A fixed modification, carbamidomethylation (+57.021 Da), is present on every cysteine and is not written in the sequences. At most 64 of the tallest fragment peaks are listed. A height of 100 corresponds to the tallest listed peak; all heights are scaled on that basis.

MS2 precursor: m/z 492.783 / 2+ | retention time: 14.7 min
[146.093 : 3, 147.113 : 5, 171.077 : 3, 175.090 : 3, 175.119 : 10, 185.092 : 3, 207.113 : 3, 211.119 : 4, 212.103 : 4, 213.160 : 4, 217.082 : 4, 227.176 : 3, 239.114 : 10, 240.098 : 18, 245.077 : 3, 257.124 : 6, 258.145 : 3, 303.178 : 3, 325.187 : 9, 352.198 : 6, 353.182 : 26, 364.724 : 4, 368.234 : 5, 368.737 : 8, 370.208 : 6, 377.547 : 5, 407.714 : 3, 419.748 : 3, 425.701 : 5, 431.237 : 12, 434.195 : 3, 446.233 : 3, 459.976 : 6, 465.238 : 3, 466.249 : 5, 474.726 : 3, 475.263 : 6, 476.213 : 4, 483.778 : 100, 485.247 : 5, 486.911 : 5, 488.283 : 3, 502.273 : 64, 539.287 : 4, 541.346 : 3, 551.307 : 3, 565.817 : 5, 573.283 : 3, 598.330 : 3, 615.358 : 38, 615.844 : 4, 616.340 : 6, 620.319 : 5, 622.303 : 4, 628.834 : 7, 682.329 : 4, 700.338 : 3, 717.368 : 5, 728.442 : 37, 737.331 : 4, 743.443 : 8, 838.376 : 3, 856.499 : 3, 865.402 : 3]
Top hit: QQLLAQQR
Confidence: 99%
Modified residues: none; Molecular formula: C41H73N15O13; Share of listed intensity explained: 64%; Protein's organism: Toxoplasma gondii
Identified fragments:
ion	m/z
y1+	175.119
internal-LL	227.176
b2-H2O+	239.114
b2-NH3+	240.098
b2+	257.124
y2+	303.178
b3-H2O+	352.198
b3-NH3+	353.182
y6++	364.724
b3+	370.208
y3+	431.237
precursor-H2O++	483.778
y4-NH3+	485.247
y4+	502.273
y5-NH3+	598.330
y5+	615.358
y6+	728.442
y7+	856.499

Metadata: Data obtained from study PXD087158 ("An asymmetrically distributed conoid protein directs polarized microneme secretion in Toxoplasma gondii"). organism=Toxoplasma gondii ME49. Experimental condition: extract: streptavidin enrichment of biotinylated proteins, in-gel tryptic digest. The protease here was trypsin.